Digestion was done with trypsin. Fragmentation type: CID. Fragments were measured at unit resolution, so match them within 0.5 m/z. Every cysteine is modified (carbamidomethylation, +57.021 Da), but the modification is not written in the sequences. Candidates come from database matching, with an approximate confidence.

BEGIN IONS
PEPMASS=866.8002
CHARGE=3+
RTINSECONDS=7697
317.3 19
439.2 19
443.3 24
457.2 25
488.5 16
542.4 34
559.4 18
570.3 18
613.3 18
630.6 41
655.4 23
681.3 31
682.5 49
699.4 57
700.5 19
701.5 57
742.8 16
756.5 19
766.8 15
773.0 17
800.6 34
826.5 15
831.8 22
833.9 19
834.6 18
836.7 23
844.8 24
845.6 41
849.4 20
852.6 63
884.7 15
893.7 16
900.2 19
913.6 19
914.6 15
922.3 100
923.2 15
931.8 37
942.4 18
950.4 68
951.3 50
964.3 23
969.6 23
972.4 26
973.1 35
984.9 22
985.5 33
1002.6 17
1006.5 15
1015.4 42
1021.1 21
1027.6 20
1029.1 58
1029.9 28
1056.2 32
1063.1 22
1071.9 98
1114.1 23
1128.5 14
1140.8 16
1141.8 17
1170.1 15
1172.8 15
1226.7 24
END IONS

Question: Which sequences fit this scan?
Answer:
#1 AGNTIIEPTSGNTGIGLAMVAAAK(+43.01)GLK: 0.90

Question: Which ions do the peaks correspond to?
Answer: {"y3": 317.3, "y4": 488.5, "y5": 559.4, "y6": 630.6, "y7": 701.5, "y8": 800.6, "y9": 931.8, "y10": 1002.6, "y12": 1172.8, "y20++": 950.4, "y21++": 1015.4, "y22++": 1071.9, "y23++": 1128.5, "b5": 457.2, "b6": 570.3, "b7": 699.4, "b16++": 742.8, "b18++": 834.6, "b19++": 900.2, "b21++": 985.5, "b23++": 1056.2, "b24++": 1141.8, "y9-H2O": 913.6, "b26++ or y25-H2O++": 1226.7, "b7 isotope": 700.5}

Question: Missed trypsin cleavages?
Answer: No missed sites.

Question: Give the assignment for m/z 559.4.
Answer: The ion y5 accounts for m/z 559.4: the last 5 residues (AKGLK), charge 1+.